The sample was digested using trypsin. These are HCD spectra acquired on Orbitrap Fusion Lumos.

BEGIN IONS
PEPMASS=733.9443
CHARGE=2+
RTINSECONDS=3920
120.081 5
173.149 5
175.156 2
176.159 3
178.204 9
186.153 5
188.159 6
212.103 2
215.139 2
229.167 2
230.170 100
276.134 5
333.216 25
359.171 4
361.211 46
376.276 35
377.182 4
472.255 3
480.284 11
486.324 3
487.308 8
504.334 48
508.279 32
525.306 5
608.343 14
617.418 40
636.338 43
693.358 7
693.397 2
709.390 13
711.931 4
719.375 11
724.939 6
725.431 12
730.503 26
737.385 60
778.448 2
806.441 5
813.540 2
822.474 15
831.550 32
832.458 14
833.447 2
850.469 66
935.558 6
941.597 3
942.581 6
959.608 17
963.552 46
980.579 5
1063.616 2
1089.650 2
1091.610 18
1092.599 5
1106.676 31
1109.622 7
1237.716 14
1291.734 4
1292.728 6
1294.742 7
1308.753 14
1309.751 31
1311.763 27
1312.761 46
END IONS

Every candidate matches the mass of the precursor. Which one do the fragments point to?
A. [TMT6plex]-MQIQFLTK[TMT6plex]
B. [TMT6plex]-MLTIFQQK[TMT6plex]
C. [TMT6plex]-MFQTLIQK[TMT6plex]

Selected: C, [TMT6plex]-MFQTLIQK[TMT6plex].

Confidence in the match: near certain, 99%
Peak assignments: y1 (376.276); y2 (504.334); y3 (617.418); y4 (730.503); y5 (831.550); y6 (959.608); y7 (1106.676); b1 (361.211); b2 (508.279); b3 (636.338); b4 (737.385); b5 (850.469); b6 (963.552); b7 (1091.610); y2-H2O (486.324); y2-NH3 (487.308); y5-H2O (813.540); y6-H2O (941.597); y6-NH3 (942.581); y7-NH3 (1089.650); b4-H2O (719.375); b5-H2O (832.458); b5-NH3 (833.447); a1 (333.216); a2 (480.284); a3 (608.343); a4 (709.390); a5 (822.474); a6 (935.558); a7 (1063.616); parent-H2O++ (724.939); parent-NH3++ (725.431); int TL (215.139); int FQ (276.134); int FQT-H2O (359.171); int FQT (377.182); Imm-F (120.081); whole tag (230.170)